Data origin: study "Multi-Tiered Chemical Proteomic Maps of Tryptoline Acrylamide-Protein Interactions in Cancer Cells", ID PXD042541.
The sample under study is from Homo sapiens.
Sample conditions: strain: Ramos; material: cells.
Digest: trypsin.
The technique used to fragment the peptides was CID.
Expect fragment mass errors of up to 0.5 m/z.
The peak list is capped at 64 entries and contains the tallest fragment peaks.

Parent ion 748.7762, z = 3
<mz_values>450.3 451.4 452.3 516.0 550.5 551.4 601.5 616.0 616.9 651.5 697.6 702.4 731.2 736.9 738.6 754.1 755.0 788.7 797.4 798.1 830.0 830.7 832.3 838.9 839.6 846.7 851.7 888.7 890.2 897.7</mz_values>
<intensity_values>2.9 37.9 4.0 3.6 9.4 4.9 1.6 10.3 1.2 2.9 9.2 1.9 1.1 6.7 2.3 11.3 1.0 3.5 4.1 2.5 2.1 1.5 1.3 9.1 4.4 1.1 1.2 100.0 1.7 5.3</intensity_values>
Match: (+304.21)-AEIDILAAEYISTVK(+304.21)
Chance of being right: 0.90
Calculated monoisotopic mass: 2243.2910 Da
Explained intensity: 85%
Cleavages seen: 7 of 14
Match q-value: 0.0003
From protein: Inhibitor of growth protein 5 (ING5, Q8WYH8)
Residues: 40-54
Marked peaks: b14-H2O(2+) 888.7 | y1 451.4 | b11(2+) 754.1 | b9(2+) 616.0 | y2 550.5 | b10(2+) 697.6 | b13-H2O(2+) 838.9 | b14(2+) 897.7 | b12(2+) 797.4 | y1 iso1 452.3 | b7(2+) 516.0 | b12-H2O(2+) 788.7 | y3 651.5 | y4 738.6